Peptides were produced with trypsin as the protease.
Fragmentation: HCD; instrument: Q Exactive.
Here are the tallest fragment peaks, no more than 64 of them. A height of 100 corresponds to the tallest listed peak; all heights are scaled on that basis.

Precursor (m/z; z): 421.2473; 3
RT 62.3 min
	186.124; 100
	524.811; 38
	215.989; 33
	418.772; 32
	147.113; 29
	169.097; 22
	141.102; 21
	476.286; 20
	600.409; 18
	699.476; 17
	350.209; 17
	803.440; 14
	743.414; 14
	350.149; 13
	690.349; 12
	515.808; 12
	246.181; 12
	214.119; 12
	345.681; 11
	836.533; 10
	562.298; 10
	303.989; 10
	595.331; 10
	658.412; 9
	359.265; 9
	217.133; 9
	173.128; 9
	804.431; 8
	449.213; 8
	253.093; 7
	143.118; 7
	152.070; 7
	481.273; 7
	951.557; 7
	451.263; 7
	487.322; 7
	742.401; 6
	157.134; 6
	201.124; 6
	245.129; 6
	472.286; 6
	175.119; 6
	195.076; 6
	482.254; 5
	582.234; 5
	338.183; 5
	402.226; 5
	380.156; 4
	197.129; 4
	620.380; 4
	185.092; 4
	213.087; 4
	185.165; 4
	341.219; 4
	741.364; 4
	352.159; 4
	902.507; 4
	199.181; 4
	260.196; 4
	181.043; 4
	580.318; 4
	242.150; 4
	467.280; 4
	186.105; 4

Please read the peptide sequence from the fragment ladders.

The precursor, m/z 421.2473 with charge state 3+, has neutral mass 1260.720 Da.

y series read C-terminus first; origin at water plus a proton (19.018):
y1 147.113: +128.095 = K
y2 246.181: +99.068 = V
y3 359.265: +113.084 = L/I
y4 487.322: +128.057 = Q
y5 600.409: +113.087 = L/I
y6 699.476: +99.067 = V
y7 836.533: +137.057 = H
y8 951.557: +115.024 = D
Taking the last y ion from MH+ leaves 310.17 = an unresolved gap

Sequence with mass gaps: (310.17 Da)DHVLQLVK. Read L as L or I.

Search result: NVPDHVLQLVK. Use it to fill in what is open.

NVP weighs 310.164, for the gap of 310.17.
The peptide's calculated mass is 1260.719 Da.

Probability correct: 99%
Assignments: {"186.124": "a2", "524.811": "y9^2", "418.772": "y7^2", "147.113": "y1", "476.286": "y8^2", "600.409": "y5", "699.476": "y6", "350.209": "y9^3", "350.149": "internal-PDH", "515.808": "y9-H2O^2", "246.181": "y2", "214.119": "b2", "836.533": "y7", "562.298": "internal-PDHVL", "359.265": "y3", "449.213": "internal-VPDH", "253.093": "internal-DH", "951.557": "y8", "487.322": "y4", "197.129": "internal-VP", "185.092": "internal-PD-CO", "213.087": "internal-PD", "341.219": "internal-VLQ", "352.159": "internal-DHV", "242.150": "internal-LQ", "467.280": "y8-H2O^2"}